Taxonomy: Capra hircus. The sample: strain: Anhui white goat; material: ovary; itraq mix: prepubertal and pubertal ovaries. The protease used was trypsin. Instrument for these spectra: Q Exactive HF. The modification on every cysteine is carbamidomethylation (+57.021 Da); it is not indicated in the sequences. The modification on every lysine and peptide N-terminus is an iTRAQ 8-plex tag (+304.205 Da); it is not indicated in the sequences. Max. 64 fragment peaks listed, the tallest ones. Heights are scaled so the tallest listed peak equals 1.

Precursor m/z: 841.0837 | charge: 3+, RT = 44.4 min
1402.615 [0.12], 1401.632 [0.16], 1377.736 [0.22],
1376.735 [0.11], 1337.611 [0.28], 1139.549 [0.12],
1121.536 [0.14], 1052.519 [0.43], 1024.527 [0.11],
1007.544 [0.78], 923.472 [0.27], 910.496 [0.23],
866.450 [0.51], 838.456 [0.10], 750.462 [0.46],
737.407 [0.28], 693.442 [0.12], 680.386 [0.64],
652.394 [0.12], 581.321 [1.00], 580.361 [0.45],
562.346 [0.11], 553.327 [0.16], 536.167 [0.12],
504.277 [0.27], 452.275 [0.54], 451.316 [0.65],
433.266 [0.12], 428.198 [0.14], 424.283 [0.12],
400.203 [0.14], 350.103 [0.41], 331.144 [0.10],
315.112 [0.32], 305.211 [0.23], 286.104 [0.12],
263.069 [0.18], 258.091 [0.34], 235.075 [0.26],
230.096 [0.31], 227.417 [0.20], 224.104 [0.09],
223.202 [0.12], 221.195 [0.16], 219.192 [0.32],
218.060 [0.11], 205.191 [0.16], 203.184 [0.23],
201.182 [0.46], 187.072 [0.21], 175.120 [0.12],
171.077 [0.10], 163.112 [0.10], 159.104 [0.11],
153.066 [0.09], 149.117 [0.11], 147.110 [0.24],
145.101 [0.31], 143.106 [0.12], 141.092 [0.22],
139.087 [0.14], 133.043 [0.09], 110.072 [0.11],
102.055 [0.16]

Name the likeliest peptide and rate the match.
FEVGEGESM(ox)DLPCGLEK
Confidence: high

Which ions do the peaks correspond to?
y1+ at 451.316, y2+ at 580.361, y3+ at 693.442, y4+ at 750.462, y5+ at 910.496, y6+ at 1007.544, y6++ at 504.277, b1+ at 452.275, b2+ at 581.321, b3+ at 680.386, b4+ at 737.407, b5+ at 866.450, b6+ at 923.472, b7+ at 1052.519, b8+ at 1139.549, y2-H2O+ at 562.346, b8-H2O+ at 1121.536, b10-CH4SO+ at 1337.611, a1+ at 424.283, a2+ at 553.327, a3+ at 652.394, a5+ at 838.456, a7+ at 1024.527, int. GE at 187.072, int. CG at 218.060, int. PC-CO at 230.096, int. SM(ox) at 235.075, int. PC at 258.091, int. M(ox)D at 263.069, int. PCG at 315.112, int. CGL at 331.144, int. SM(ox)D at 350.103, int. LPCG at 428.198, Imm-E at 102.055, Imm-C(cam) at 133.043, intact tag at 305.211

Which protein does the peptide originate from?
peptidylprolyl isomerase (A0A8C2NN23), residues 190 to 206 (shared; other genes: 3).

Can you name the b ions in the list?
b1, b2, b3, b4, b5, b6, b7 and b8.

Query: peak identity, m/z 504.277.
The peak at m/z 504.277 comes from y6++, that is, the last 6 residues (PCGLEK), charge 2+.

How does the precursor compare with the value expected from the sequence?
Computed m/z 841.0852, giving -1.8 ppm error.